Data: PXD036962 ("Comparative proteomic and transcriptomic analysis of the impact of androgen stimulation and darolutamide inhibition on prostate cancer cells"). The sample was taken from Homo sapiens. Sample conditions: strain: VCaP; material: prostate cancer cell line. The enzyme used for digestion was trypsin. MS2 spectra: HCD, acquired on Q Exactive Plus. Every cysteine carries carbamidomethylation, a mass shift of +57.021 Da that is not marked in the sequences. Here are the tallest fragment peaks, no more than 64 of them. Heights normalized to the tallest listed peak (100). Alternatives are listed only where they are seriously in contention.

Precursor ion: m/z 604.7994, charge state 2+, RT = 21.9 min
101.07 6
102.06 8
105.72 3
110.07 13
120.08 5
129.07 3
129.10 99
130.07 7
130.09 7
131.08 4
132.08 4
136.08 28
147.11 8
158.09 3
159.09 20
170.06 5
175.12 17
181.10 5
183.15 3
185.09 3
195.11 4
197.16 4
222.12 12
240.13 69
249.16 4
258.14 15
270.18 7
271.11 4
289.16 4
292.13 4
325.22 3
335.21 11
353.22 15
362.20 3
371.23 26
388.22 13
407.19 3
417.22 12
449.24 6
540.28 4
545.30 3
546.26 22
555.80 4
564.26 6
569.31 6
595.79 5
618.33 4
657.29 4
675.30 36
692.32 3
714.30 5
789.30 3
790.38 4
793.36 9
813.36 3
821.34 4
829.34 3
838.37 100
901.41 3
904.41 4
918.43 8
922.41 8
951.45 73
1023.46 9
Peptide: EKIYEEQNR
Confidence in the match: secure
Chemical formula: C51H81N15O19
Calculated monoisotopic mass: 1207.5833 Da
Backbone bonds with an ion: 7 of 8
Source protein: Histone-lysine N-methyltransferase 2D (KMT2D, O14686)
Position in protein: 5440-5448
Organism: Homo sapiens
Measured neutral mass: 1207.584 Da
Fragment assignments:
101.07 6 immonium Q
102.06 8 a1
105.72 3 none
110.07 13 none
120.08 5 none
129.07 3 none
129.10 99 none
130.07 7 none
130.09 7 none
131.08 4 none
132.08 4 none
136.08 28 immonium Y
147.11 8 none
158.09 3 y1-NH3
159.09 20 none
170.06 5 none
175.12 17 y1
181.10 5 none
183.15 3 none
185.09 3 none
195.11 4 none
197.16 4 none
222.12 12 none
240.13 69 b2-H2O
249.16 4 none
258.14 15 b2
270.18 7 none
271.11 4 none
289.16 4 y2
292.13 4 none
325.22 3 none
335.21 11 none
353.22 15 b3-H2O
362.20 3 none
371.23 26 b3
388.22 13 none
407.19 3 none
417.22 12 y3
449.24 6 none
540.28 4 none
545.30 3 none
546.26 22 y4
555.80 4 none
564.26 6 none
569.31 6 none
595.79 5 precursor-H2O++
618.33 4 none
657.29 4 y5-H2O
675.30 36 y5
692.32 3 none
714.30 5 none
789.30 3 none
790.38 4 none
793.36 9 none
813.36 3 none
821.34 4 y6-NH3
829.34 3 none
838.37 100 y6
901.41 3 none
904.41 4 none
918.43 8 none
922.41 8 none
951.45 73 y7
1023.46 9 none